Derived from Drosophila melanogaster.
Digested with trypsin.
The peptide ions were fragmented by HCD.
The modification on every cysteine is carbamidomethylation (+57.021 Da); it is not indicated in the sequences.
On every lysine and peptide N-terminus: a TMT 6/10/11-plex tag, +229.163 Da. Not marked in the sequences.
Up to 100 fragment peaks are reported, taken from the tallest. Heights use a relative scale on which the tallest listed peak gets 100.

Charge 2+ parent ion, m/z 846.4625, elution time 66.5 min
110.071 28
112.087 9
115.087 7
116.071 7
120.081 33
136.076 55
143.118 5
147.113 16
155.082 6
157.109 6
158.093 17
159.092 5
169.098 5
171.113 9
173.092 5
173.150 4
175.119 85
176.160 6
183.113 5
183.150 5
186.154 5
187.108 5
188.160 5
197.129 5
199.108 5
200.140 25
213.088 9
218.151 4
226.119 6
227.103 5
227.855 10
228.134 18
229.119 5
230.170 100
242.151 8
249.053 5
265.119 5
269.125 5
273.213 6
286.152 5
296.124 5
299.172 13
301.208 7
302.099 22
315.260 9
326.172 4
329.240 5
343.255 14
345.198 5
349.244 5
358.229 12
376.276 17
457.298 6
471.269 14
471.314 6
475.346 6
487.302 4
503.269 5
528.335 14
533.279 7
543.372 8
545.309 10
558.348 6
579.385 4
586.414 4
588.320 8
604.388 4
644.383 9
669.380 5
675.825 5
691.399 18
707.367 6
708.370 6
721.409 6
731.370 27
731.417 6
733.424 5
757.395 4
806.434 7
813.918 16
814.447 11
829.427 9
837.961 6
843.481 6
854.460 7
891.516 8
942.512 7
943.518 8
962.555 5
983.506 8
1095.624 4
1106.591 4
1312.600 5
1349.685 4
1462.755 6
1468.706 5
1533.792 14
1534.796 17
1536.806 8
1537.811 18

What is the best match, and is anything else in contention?
LQSYVAANEAQLR [0.90]

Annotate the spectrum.
112.087 is imm. R-NH3, 136.076 is imm. Y, 157.109 is y1-H2O, 158.093 is y1-NH3, 175.119 is y1, 230.170 is cleaved tag, 242.151 is int(VAA), 315.260 is a1, 343.255 is b1, 471.314 is b2, 487.302 is y4, 558.348 is b3, 721.409 is b4, 837.961 is precursor-NH3++, 891.516 is b6, 962.555 is b7, 1349.685 is y12

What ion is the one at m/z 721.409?
The signal at m/z 721.409 corresponds to b4, namely the first 4 residues (LQSY), charge 1+.